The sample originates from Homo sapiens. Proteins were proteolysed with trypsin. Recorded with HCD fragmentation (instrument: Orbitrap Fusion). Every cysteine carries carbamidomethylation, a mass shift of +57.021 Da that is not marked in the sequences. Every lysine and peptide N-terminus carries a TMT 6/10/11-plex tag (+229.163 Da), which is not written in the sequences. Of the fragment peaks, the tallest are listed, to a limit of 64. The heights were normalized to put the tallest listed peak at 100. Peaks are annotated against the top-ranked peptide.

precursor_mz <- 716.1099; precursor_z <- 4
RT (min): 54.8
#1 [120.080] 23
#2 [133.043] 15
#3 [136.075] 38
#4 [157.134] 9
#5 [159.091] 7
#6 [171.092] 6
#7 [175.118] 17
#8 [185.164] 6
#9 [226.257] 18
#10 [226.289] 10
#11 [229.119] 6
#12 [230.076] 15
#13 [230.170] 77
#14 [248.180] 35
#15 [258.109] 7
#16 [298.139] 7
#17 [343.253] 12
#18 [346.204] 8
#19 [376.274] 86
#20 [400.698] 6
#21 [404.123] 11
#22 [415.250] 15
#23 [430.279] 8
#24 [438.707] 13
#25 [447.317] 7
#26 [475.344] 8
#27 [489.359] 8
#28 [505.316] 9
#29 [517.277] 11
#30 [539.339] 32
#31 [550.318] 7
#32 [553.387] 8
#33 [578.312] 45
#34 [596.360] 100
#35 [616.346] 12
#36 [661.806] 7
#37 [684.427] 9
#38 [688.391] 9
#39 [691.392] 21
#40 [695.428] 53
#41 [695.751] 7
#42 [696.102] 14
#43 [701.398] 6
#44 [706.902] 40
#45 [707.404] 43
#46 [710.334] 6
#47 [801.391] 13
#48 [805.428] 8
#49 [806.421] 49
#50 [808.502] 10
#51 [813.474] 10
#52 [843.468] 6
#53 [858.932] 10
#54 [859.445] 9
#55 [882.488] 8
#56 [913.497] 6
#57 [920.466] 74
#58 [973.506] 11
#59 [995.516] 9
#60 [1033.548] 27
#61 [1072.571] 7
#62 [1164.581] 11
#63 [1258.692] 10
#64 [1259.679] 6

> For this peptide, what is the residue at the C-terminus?
That is lysine (K).

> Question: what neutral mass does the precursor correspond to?
Take the m/z, subtract 1.00728, multiply what remains by 4, and you get 2860.410 Da.

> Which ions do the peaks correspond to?
y1 +K (376.274), y2 +Y (539.339), y3 +G (596.360), y4 +V (695.428), y5 +I (808.502), b2 +NA (415.250), b3 +Y (578.312), b4 +I (691.392), b5 +D (806.421), b6 +N (920.466), b7 +L (1033.548), b8 +M (1164.581), a3 (550.318), internal ID (229.119), internal DN (230.076), internal DAA (258.109), internal CQD (404.123), imm(C(cam)) (133.043), imm(Y) (136.075), whole tag (230.170)

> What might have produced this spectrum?
1) NAYIDNLMADGTCQDAAIVGYK | confident, 99%